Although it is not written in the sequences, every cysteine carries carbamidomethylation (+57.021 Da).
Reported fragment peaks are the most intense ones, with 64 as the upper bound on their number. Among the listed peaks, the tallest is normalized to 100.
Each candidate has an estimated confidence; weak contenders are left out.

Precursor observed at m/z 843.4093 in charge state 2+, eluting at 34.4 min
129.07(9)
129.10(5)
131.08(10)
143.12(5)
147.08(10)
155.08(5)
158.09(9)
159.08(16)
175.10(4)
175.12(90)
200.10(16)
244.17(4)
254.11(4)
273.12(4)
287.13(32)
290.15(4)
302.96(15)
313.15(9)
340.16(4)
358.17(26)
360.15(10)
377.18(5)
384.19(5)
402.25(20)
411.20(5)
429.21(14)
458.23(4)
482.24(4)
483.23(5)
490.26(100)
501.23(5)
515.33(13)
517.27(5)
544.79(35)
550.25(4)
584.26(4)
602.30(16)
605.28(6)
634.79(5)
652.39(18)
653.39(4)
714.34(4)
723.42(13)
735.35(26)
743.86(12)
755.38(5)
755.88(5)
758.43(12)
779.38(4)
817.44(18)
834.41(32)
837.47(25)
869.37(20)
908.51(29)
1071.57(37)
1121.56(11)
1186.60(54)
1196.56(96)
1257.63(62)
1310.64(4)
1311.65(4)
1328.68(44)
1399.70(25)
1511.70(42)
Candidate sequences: {"AGAPGEDRDLVDLSDR": "very strong"}
Modifications: none | Theoretical neutral mass: 1684.8016 Da | Backbone bonds with an ion: 10 of 15 | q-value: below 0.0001 | Taxon: Frankia alni
Identified fragments: y1+ 175.12; y2+ 290.15; y3+ 377.18; y4+ 490.26; y5+ 605.28; y7+ 817.44; y9++ 544.79; y10++ 602.30; y13++ 743.86; y14++ 779.38; b2+ 129.07; b3+ 200.10; b6+ 483.23; b9+ 869.37; b12+ 1196.56; b15+ 1511.70; y1-NH3+ 158.09; y2-NH3+ 273.12; y3-NH3+ 360.15; y13-NH3++ 735.35; prec-H2O++ 834.41; PG internal 155.08
Probable co-eluting peptide: SAQAAADYANAHLGGLR, 2+, precursor 843.42. Ions: b2+ 159.08; b3+ 287.13; b4+ 358.17; y4+ 402.25; b5+ 429.21; y5+ 515.33; y6+ 652.39; y8+ 837.47; y9+ 908.51; y10+ 1071.57; y11+ 1186.60; y12+ 1257.63; y13+ 1328.68

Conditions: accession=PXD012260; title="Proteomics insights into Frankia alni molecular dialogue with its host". The biological source of the sample is Frankia alni ACN14a. Conditions of this sample: strain: ACN14a. Digestion protease: trypsin. Acquired on Q Exactive.